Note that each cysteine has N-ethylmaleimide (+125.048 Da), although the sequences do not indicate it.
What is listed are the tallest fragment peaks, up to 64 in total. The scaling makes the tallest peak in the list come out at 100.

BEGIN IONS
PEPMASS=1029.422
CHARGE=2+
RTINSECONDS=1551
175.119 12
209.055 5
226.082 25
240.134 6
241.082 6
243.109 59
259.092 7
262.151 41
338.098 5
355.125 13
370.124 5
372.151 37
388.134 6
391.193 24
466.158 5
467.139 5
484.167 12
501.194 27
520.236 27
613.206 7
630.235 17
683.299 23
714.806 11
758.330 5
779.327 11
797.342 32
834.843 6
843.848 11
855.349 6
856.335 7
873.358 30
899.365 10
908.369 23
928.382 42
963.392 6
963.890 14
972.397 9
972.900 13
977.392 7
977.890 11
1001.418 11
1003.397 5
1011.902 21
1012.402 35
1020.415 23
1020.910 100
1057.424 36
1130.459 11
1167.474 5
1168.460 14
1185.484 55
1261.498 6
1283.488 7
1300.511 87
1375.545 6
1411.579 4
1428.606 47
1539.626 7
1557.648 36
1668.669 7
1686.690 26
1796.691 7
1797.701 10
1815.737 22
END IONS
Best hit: NQEEEKDQEMNYEESR
Match confidence: 99%
Alternatives: none close
Calculated mass: 2056.8280 Da
Backbone bonds with an ion: 15 of 15
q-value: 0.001
Source protein: Vitellogenin-6 (vit-6, P18948)
Taxon: Caenorhabditis elegans
Annotation:
175.12: y1
226.08: b2-NH3
241.08: int(EE-H2O)
243.11: b2
259.09: int(EE)
262.15: y2
355.13: b3-NH3
370.12: int(EEE-H2O)
372.15: b3
388.13: int(EEE)
391.19: y3
484.17: b4-NH3
501.19: b4
520.24: y4
613.21: b5-NH3
630.24: b5
683.30: y5
714.81: y11++
758.33: b6
779.33: y12++
797.34: y6
834.84: y13-H2O++
843.85: y13++
855.35: b7-H2O
856.34: b7-NH3
873.36: b7
899.37: y14-H2O++
908.37: y14++
928.38: y7
963.39: y15-H2O++
963.89: y15-NH3++
972.40: y15++
972.90: y15++ M+1
1001.42: b8
1020.42: prec-H2O++
1020.91: prec-NH3++
1057.42: y8
1130.46: b9
1167.47: y9-H2O
1168.46: y9-NH3
1185.48: y9
1261.50: b10
1283.49: y10-NH3
1300.51: y10
1375.55: b11
1411.58: y11-NH3
1428.61: y11
1539.63: y12-H2O
1557.65: y12
1668.67: y13-H2O
1686.69: y13
1796.69: b14
1797.70: b14 M+1
1815.74: y14

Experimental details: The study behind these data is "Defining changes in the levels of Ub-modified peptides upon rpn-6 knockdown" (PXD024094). Sample species: Caenorhabditis elegans. Study of how proteasome loss changes ubiquitinated peptides in young adult Caenorhabditis elegans. Day-5 adult worms were fed control vector RNAi or rpn-6 RNAi, and diGly-modified peptides were enriched and quantified label-free. Sample conditions: material: whole worms; genotype: wild type; time: day 5 of adulthood; extract: diGly (K-ε-GG) peptide enrichment; treatment: vector RNAi (control). Enzymatic digestion was performed using trypsin. MS instrument: Q Exactive HF | fragmentation: HCD.